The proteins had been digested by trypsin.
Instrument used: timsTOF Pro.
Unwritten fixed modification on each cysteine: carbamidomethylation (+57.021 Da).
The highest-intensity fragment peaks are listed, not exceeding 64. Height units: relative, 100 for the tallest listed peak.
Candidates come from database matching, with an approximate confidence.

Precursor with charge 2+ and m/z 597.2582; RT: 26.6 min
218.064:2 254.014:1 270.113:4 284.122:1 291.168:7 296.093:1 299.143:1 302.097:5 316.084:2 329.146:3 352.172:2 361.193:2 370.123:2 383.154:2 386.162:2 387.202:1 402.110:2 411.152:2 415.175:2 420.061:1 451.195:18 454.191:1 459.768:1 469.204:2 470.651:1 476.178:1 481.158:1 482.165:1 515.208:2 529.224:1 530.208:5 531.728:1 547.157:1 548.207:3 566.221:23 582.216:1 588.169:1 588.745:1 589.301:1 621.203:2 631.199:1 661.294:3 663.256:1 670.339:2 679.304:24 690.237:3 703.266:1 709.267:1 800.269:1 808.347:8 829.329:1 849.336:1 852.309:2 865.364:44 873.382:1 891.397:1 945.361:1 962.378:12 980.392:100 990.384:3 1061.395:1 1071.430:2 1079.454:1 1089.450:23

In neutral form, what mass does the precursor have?
It is 1192.502 Da, since (m/z − 1.00728) × 2 gives that value.

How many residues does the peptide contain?
The peptide has 11 residues.

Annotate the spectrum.
291.168 → y3
302.097 → int DGE
329.146 → b3
386.162 → b4
451.195 → y4
476.178 → int IDCS
515.208 → b5
531.728 → y10-17^2
548.207 → y5-18
566.221 → y5
588.745 → precursor-17^2
661.294 → y6-18
679.304 → y6
808.347 → y7
865.364 → y8
962.378 → y9-18
980.392 → y9
990.384 → b9
1079.454 → y10

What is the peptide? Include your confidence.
{"NVDGEIDCSGK": "99%"}

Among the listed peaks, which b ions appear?
b3, b4, b5 and b9.